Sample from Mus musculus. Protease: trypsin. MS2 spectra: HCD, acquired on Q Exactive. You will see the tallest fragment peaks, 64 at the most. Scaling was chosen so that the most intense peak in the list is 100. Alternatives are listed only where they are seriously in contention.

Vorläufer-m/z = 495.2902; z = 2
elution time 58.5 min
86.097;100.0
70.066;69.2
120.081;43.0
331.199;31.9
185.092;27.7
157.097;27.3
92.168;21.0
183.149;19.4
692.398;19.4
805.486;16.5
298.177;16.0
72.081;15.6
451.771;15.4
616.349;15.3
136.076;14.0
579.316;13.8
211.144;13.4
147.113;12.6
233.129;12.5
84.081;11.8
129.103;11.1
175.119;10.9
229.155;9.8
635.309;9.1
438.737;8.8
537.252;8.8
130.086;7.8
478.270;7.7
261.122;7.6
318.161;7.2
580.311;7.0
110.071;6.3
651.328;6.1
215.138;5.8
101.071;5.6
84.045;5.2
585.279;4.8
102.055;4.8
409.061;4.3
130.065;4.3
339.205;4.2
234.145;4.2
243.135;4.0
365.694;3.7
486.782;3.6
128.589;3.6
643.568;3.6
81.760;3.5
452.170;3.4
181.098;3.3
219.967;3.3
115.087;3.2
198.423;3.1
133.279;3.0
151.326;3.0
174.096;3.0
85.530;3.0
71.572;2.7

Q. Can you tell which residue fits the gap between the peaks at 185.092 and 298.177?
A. The match is leucine or isoleucine (L/I): gap 113.085, residue mass 113.084.

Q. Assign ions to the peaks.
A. y1 +K 147.11, y2 +S 234.15, y3 +P 331.20, y4 +F 478.27, y5 +T 579.32, y6 +L 692.40, y7 +L 805.49, y8²⁺ +P 451.77, b2 +SP 185.09, b3 +L 298.18, y1-H2O 129.10, y1-NH3 130.09, a2 157.10, internal PL-CO 183.15, internal PL 211.14, internal LT 215.14, immonium P 70.07, immonium K-NH3 84.08, immonium L/I 86.10, immonium F 120.08

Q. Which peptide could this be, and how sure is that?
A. SPLLTFPSK
Confidence: 99%
Other possibilities: none found

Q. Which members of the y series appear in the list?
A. y1, y2, y3, y4, y5, y6, y7 and y8.

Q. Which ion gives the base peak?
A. That's immonium L/I at m/z 86.097, in other words the immonium ion of leucine or isoleucine.

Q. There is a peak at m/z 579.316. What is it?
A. The ion y5 gives the peak at m/z 579.316; it corresponds to the last 5 residues (TFPSK), charge 1+.